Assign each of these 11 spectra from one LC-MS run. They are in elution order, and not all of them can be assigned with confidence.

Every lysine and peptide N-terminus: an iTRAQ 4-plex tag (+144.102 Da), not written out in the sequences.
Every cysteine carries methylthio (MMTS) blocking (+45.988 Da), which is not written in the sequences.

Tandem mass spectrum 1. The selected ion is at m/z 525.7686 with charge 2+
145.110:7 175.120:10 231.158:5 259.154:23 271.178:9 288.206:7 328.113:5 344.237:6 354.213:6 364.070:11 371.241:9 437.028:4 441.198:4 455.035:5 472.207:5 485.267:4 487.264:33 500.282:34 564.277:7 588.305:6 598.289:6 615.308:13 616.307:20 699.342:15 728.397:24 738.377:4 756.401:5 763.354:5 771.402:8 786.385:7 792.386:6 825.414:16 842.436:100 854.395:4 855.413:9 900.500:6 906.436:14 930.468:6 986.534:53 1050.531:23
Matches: {"NIDEM[Oxidation]IR": "medium", "NIDEM[Oxidation]LR": "very low"}
Mass alone cannot separate the I and L versions.
Assigned peaks for the first candidate: 145.11 -> whole tag; 175.12 -> y1; 231.16 -> a1; 259.15 -> b1; 271.18 -> y2-17; 288.21 -> y2; 344.24 -> a2; 371.24 -> y3-64; 487.26 -> b3; 500.28 -> y4-64; 564.28 -> y4; 598.29 -> b4-18; 615.31 -> y5-64; 616.31 -> b4; 699.34 -> b5-64; 728.40 -> y6-64; 763.35 -> b5; 792.39 -> y6

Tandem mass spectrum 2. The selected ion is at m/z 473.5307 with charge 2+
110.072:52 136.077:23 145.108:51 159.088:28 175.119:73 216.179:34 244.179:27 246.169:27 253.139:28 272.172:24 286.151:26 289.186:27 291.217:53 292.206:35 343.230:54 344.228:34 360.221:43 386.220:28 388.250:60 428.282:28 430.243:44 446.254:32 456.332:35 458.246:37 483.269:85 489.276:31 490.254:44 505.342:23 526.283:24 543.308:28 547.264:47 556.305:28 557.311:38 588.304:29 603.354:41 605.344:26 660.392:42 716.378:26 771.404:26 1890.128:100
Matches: unknown

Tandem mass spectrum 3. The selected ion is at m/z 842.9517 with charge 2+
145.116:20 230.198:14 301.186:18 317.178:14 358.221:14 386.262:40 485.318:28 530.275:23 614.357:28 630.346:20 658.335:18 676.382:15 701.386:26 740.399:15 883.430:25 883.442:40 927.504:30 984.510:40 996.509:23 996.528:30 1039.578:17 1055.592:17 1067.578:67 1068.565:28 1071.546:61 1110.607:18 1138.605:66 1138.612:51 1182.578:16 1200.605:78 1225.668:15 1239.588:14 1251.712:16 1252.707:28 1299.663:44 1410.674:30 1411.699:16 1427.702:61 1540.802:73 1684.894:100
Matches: {"IQVESGPEALAEAAR": "high"}
Intensity explained: 46%; Source protein: 1-deoxy-D-xylulose 5-phosphate reductoisomerase (dxr, B5EQQ4); Organism: Acidithiobacillus ferrooxidans; Order taken from the database: P7-E8, L10-R15
Assigned peaks: 230.20 -> a1; 485.32 -> b3; 614.36 -> b4; 630.35 -> y6; 701.39 -> b5; 740.40 -> b6-18; 927.50 -> y9; 984.51 -> b8; 1071.55 -> y11; 1182.58 -> y12-18; 1200.61 -> y12; 1299.66 -> y13; 1410.67 -> y14-17; 1427.70 -> y14; 1684.89 -> precursor

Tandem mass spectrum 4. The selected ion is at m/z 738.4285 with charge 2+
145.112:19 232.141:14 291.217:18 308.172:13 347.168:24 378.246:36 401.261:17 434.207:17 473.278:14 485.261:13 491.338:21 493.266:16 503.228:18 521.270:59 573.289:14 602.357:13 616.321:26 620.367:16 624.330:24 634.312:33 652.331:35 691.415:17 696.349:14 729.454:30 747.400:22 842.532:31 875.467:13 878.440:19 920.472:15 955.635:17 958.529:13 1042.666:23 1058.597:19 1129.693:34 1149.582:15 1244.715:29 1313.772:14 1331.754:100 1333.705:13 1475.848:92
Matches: {"SDSSLIQTVILR": "high"}
Intensity explained: 40%; Source protein: Ribonuclease R (vacB, B7JBZ2); Organism: Acidithiobacillus ferrooxidans; Order taken from the database: T8-R12
Assigned peaks: 232.14 -> b1; 347.17 -> b2; 434.21 -> b3; 503.23 -> b4-18; 634.31 -> b5; 729.45 -> y6; 747.40 -> b6; 842.53 -> y7; 875.47 -> b7; 955.64 -> y8; 1042.67 -> y9; 1129.69 -> y10; 1244.72 -> y11; 1475.85 -> precursor

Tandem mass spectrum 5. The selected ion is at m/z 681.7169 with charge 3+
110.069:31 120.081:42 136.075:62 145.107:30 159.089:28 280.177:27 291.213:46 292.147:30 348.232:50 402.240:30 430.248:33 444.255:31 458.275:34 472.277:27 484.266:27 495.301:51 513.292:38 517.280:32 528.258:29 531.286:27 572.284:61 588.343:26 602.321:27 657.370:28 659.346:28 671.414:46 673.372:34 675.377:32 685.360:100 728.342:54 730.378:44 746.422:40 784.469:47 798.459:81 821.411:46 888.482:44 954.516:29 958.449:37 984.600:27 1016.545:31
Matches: {"EALPLEAQLIPFTAETR": "low", "PAINAGLSGSRVGGAAQTK": "very low"}
The evidence is split between these peptides.
Assigned peaks for the first candidate: 120.08 -> imm(F); 458.28 -> b3; 821.41 -> y7
Looks chimeric with: YTYLIVGAGAAAASAASAIR (3+, m/z 681.04): 572.28 -> b3; 588.34 -> y6; 675.38 -> y7; 1016.55 -> y12

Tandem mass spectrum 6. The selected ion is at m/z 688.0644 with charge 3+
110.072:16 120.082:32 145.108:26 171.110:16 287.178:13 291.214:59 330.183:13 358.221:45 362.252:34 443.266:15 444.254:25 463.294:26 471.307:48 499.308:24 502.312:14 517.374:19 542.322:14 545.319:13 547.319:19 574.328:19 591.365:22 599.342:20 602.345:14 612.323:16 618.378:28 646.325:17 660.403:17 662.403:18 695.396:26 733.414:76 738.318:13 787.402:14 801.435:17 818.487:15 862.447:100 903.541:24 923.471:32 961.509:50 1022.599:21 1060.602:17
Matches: {"AAALFDEVVVAVAAQTAK": "high"}
Intensity explained: 58%; Source protein: Phosphopantetheine adenylyltransferase (coaD, A0A2W1K2K4); Organism: Acidithiobacillus ferrooxidans; Order taken from the database: A1-A3, A11-A13
Assigned peaks: 120.08 -> imm(F); 287.18 -> y4-18(2+); 291.21 -> y1; 358.22 -> b3; 362.25 -> y2; 443.27 -> y8-18(2+); 463.29 -> y3; 471.31 -> b4; 574.33 -> y4-17; 591.37 -> y4; 618.38 -> b5; 662.40 -> y5; 733.41 -> b6; 862.45 -> b7; 903.54 -> y8; 961.51 -> b8

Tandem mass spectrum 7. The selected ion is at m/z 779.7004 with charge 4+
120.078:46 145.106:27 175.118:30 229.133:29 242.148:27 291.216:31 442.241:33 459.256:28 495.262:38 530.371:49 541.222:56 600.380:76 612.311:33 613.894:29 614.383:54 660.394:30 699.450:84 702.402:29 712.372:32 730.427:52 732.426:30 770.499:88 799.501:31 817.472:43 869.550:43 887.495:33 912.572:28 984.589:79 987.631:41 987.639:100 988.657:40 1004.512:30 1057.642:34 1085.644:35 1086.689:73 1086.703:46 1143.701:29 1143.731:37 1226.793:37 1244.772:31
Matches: {"IKLSSLGVGTFPGGVDDVTDVAVAAIVAR": "fairly high"}
Intensity explained: 54%; Source protein: Aldo/keto reductase (DN052_09020, A0A2W1K1S4); Organism: Acidithiobacillus ferrooxidans; Order taken from the database: I1-G7, F11-V18, A24-A28
Assigned peaks: 120.08 -> imm(F); 175.12 -> y1; 229.13 -> y2-17; 242.15 -> AVA internal; 541.22 -> PGGVDD internal; 600.38 -> y6; 613.89 -> b10-18(2+); 614.38 -> b10-17(2+); 699.45 -> y7; 770.50 -> y8; 869.55 -> y9; 984.59 -> y10; 987.64 -> b7; 1085.64 -> y11; 1086.70 -> b8; 1143.73 -> b9; 1226.79 -> b10-18; 1244.77 -> b10

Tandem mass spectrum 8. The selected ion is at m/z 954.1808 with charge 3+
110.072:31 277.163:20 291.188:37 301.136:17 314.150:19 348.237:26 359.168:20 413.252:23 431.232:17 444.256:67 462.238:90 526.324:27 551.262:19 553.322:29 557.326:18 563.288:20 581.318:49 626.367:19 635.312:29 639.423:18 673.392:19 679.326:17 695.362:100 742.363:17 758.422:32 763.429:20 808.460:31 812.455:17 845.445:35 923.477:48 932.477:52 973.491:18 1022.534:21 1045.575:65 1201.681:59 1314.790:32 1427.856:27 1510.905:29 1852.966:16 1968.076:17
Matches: no confident match

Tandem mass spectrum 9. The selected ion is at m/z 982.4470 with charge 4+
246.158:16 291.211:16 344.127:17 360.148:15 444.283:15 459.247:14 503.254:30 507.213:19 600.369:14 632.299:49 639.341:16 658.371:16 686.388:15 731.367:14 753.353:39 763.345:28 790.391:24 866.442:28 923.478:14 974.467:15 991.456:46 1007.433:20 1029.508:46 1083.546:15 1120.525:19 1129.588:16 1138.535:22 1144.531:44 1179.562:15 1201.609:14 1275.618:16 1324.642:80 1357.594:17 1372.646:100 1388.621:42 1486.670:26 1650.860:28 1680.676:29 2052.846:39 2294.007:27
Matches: {"ETQEMLDFCAQHGIGSDIEMIPM[Oxidation]DYINTAYER": "low", "ETQEMLDFCAQHGIGSDIEM[Oxidation]IPMDYINTAYER": "very low"}
Too few site-determining ions to place the modification firmly.
Assigned peaks for the first candidate: 246.16 -> a1; 503.25 -> b3; 632.30 -> b4; 753.35 -> y6; 763.35 -> b5; 866.44 -> y7; 991.46 -> b7; 1029.51 -> y8; 1120.53 -> b8-18; 1138.54 -> b8; 1144.53 -> y9; 1388.62 -> y11; 1680.68 -> b13; 2052.85 -> b17

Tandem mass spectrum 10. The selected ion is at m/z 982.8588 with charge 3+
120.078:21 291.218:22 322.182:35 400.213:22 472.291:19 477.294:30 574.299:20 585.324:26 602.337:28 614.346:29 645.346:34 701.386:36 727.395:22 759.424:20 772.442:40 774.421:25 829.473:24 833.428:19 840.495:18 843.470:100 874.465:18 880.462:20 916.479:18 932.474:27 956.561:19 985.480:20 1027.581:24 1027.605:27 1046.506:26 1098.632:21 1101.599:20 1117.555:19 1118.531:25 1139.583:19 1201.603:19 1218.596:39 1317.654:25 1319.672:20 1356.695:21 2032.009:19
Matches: no reliable match

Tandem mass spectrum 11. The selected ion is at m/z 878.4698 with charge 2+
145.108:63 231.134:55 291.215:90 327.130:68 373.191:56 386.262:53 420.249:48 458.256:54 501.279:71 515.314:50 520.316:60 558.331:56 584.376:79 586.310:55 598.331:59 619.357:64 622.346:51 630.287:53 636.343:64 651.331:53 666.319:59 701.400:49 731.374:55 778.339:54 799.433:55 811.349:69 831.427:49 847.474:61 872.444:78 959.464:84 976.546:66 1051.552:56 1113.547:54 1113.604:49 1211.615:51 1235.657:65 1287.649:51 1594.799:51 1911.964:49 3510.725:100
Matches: none found

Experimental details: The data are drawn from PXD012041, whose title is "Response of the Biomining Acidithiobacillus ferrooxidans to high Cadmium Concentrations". Organism(s): Acidithiobacillus ferrooxidans ATCC 53993. The study asks how the biomining acidophile Acidithiobacillus ferrooxidans ATCC 53993 copes with high cadmium concentrations. Cells grown without cadmium, cells adapted to 100 mM CdSO4 and cells given a 60 min shock in 75 mM CdSO4 were compared by iTRAQ 4-plex quantitative proteomics. The three labelled samples were pooled into one mix, which was injected three times as technical replicates. Protease for the digest: trypsin. MS used: TripleTOF 5600.